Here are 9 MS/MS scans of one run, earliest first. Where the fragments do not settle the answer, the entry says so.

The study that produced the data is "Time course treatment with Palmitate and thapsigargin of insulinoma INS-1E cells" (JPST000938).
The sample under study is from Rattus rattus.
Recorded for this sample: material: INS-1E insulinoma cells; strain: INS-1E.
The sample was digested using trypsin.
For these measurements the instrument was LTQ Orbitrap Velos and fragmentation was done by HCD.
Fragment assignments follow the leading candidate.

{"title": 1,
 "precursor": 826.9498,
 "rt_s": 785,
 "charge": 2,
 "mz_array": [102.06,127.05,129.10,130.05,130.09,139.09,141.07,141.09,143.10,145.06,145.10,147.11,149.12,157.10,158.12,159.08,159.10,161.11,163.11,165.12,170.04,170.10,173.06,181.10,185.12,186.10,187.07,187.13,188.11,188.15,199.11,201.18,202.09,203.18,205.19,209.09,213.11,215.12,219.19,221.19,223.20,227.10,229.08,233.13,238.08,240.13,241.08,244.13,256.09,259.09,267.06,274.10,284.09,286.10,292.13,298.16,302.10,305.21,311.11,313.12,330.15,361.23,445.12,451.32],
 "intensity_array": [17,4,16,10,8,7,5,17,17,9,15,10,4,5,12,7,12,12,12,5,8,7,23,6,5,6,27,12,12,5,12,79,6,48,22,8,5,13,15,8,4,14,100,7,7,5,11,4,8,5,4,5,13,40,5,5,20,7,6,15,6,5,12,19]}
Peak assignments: [(451.32, "y1 +K[+304.2054]"), (229.08, "b2 +[+42.0106]-AD"), (286.10, "b3 +G"), (102.06, "imm E"), (305.21, "intact tag")]
Best hit: [+42.0106]-ADGEEPEK[+304.2054]K[+304.2054]
Match confidence: low, 45%
Not ruled out: none found

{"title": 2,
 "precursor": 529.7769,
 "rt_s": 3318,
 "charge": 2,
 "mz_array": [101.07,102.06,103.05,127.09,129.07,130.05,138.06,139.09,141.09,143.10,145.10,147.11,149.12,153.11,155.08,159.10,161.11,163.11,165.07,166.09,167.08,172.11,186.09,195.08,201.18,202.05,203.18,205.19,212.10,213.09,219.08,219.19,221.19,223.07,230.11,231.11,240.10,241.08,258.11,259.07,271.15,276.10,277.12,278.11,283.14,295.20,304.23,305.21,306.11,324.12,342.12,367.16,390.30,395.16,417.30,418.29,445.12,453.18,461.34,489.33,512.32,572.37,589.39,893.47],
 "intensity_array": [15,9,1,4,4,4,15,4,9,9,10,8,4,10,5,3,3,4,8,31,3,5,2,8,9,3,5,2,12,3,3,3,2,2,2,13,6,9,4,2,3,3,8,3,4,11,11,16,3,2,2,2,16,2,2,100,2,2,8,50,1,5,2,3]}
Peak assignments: -
Best hit: not identified

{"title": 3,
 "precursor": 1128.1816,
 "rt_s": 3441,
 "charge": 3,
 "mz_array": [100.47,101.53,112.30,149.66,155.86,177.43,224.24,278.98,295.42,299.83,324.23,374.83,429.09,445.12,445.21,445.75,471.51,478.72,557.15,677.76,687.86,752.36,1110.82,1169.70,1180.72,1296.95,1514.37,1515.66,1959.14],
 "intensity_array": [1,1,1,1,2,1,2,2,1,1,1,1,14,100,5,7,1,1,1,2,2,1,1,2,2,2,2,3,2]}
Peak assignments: -
Best hit: unknown

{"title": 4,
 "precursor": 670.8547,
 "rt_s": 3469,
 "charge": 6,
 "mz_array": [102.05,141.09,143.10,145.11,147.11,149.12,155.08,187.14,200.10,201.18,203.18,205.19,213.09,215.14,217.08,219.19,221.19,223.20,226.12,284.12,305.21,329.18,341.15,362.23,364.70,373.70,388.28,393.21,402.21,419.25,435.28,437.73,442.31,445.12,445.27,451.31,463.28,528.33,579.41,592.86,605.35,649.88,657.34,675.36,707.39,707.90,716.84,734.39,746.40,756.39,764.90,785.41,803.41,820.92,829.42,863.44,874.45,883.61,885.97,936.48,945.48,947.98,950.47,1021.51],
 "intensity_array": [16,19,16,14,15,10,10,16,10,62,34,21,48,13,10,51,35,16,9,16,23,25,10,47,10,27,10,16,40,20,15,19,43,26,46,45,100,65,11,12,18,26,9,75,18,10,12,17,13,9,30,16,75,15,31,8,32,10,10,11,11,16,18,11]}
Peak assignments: -
Best hit: none found

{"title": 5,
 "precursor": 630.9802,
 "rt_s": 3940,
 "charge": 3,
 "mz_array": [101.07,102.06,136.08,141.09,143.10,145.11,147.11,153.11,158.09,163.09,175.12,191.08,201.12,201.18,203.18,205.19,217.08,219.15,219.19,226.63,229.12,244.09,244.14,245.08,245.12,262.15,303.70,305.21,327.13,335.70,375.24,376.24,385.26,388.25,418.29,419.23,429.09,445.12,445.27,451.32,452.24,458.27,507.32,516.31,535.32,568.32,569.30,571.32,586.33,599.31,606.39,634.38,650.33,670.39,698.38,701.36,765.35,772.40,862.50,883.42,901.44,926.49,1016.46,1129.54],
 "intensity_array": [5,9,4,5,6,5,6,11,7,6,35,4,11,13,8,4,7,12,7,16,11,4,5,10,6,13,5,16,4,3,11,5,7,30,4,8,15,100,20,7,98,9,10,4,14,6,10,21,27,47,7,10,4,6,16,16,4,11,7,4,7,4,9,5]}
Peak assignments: -
Best hit: no confident match

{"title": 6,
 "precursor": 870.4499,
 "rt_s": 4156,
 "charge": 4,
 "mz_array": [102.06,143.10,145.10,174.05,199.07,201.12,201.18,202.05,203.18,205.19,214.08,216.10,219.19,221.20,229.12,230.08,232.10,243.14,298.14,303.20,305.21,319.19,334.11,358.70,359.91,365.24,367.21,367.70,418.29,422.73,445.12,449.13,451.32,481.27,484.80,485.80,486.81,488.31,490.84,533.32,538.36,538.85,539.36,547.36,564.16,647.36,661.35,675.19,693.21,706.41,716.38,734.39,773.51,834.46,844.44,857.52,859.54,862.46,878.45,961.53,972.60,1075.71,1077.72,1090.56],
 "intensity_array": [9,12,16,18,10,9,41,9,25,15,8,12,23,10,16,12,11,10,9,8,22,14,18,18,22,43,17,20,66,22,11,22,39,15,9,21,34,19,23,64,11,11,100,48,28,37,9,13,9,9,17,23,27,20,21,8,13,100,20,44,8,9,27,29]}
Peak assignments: -
Best hit: unassigned

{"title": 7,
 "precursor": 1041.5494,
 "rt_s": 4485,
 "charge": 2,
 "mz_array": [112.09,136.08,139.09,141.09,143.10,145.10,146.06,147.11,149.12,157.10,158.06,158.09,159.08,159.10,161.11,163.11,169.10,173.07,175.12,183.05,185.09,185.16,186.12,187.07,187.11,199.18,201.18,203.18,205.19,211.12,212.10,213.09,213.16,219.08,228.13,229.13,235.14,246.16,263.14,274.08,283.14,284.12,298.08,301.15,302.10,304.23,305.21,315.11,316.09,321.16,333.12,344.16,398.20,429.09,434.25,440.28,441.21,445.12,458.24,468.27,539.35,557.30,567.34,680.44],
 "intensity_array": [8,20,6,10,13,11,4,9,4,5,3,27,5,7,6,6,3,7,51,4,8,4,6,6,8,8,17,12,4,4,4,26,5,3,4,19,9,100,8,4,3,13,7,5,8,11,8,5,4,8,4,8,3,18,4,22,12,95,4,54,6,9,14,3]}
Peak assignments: -
Best hit: no peptide assigned

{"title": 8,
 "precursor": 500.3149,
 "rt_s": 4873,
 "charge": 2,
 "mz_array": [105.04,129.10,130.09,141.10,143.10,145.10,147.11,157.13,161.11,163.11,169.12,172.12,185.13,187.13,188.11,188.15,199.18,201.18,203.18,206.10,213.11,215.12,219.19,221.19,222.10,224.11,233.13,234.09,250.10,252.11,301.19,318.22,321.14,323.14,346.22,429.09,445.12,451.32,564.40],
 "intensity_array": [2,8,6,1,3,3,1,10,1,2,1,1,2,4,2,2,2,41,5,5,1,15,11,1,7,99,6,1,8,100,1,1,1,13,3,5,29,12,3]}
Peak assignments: -
Best hit: not identified

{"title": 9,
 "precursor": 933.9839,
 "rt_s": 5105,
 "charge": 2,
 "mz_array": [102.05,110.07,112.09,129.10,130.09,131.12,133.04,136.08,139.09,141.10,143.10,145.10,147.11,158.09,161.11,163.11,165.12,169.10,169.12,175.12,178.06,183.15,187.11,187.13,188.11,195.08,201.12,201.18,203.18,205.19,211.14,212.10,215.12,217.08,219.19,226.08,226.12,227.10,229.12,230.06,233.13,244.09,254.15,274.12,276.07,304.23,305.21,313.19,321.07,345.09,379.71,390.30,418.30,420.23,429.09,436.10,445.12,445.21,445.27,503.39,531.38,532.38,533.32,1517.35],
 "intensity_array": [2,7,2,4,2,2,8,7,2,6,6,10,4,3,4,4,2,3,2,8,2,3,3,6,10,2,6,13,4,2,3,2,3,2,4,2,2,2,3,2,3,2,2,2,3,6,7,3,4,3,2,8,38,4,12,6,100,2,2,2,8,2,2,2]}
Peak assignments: -
Best hit: no reliable match